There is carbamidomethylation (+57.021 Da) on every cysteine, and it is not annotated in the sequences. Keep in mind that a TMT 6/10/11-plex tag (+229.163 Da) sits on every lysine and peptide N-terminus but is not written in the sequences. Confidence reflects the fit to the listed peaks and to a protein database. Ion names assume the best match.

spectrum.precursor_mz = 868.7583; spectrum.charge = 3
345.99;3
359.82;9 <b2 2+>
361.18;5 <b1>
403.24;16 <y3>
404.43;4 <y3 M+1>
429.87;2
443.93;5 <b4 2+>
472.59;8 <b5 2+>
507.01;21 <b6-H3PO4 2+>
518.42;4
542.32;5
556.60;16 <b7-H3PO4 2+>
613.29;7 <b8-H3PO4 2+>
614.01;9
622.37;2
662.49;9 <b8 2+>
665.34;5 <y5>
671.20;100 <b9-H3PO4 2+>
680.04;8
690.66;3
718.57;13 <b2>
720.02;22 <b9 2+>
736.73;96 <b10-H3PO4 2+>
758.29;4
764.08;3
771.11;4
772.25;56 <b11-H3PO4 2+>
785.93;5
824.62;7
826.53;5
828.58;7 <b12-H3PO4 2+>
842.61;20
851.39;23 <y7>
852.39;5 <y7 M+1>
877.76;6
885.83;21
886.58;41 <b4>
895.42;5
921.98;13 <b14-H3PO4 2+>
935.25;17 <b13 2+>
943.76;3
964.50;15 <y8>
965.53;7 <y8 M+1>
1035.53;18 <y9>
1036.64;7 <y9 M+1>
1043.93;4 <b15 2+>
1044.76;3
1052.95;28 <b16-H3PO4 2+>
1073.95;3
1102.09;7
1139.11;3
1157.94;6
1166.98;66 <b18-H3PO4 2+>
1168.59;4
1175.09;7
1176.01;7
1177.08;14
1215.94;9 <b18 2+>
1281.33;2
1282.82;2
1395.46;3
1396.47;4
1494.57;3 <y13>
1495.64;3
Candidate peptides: {"MKPAGS[Phospho]VNDMALDAFDLDR": "99%"}
Formula: C103[13C]8H181N26[15N]2O37PS2 | Precursor mass error: +0.0 ppm | Explained intensity: 78% | Backbone bonds with an ion: 15 of 18 | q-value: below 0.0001 | Protein's organism: Homo sapiens | Precursor neutral mass: 2603.253 Da | Order not shown by the fragments: P3-A4, V7-N8, L17-D18

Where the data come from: Source organism: Homo sapiens. Conditions of this sample: strain: ALL-5 primary acute lymphoblastic leukemia cells; material: cells (G1 phase, elutriated); health: acute lymphoblastic leukemia; medium: Iscove's Modified Dulbecco's Medium with supplements; extract: phosphopeptide enriched (TiO2 and Fe-NTA). For digestion, trypsin was used. Instrument for these spectra: Orbitrap Fusion Lumos. Expect fragment mass errors of up to 0.5 m/z.